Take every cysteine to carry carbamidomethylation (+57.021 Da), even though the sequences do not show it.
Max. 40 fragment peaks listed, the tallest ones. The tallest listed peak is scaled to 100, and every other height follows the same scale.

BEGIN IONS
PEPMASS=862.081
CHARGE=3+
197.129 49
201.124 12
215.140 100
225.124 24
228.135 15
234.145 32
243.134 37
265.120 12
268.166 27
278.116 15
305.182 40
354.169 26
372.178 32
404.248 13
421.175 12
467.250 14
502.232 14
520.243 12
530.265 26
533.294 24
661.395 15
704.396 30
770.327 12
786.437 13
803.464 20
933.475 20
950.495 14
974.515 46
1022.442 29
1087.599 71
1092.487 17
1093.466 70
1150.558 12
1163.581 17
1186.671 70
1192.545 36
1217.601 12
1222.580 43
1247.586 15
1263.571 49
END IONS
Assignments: a2 215.140, b2-H2O 225.124, y2 234.145, b2 243.134, y3 305.182, b3-H2O 354.169, b3 372.178, y4 404.248, b4-H2O 467.250, int EDKF 520.243, y5 533.294, y6 704.396, y7-NH3 786.437, y7 803.464, y8-NH3 933.475, y8 950.495, b10 1247.586
Rank 1: EIELEDKFENMGAQM[Oxidation]VK[Carbamyl]EVASK
Conf.: low, 40%
Neutral mass: 2583.221 Da

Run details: Source organism: Enterobacter cloacae. Sample conditions: strain: ATCC 23355; material: cell lysate; extract: streptavidin enrichment of click-labelled proteins. Enzymatic digestion was performed using trypsin. The spectra were recorded on Q Exactive Plus. Peaks come from MaxQuant's processed lists, in which most multiply charged fragments are given as 1+.